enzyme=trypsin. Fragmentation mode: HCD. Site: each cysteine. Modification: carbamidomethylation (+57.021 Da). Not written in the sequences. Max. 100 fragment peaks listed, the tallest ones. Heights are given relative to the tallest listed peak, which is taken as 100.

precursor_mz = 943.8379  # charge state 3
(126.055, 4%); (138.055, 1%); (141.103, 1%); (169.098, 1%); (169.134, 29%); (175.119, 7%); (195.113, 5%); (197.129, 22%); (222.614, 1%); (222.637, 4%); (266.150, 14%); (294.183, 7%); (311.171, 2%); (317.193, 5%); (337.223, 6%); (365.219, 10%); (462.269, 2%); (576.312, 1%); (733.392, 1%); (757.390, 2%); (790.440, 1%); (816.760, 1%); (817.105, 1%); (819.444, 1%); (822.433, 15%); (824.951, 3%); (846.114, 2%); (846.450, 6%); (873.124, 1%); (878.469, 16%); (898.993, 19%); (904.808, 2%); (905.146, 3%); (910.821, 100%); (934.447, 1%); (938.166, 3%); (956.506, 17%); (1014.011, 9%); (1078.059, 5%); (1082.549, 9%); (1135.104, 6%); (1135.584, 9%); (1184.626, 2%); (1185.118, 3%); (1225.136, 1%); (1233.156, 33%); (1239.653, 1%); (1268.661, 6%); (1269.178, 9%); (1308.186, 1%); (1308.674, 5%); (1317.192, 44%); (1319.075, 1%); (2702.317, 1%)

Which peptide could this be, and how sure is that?
* VPPAPVNKDDFALVQRPGPGLSQEAAR (prob. 0.99)

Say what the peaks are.
y26 3+ 910.821, y25 2+ 1317.192, y23 2+ 1233.156, a2 169.134, b2 197.129, y17 2+ 898.993, y18 2+ 956.506, y25 3+ 878.469, int. PPA 266.150, b4 365.219, y11 1082.549, y19 2+ 1014.011, y1 175.119, b3 294.183, y24 2+ 1268.661, y21 2+ 1135.104, a4 337.223, y25-NH3 2+ 1308.674, y3 317.193, int. PP 195.113, y20 2+ 1078.059, y22 2+ M+1 1185.118, parent-NH3 3+ 938.166, int. PVN 311.171, y24 3+ 846.114, y22 2+ 1184.626, b5 462.269, y7-NH3 757.390, y25-H2O 2+ 1308.186, int. PA 169.098, int. PPAPVN 576.312, int. PA-CO 141.103, y14 2+ 733.392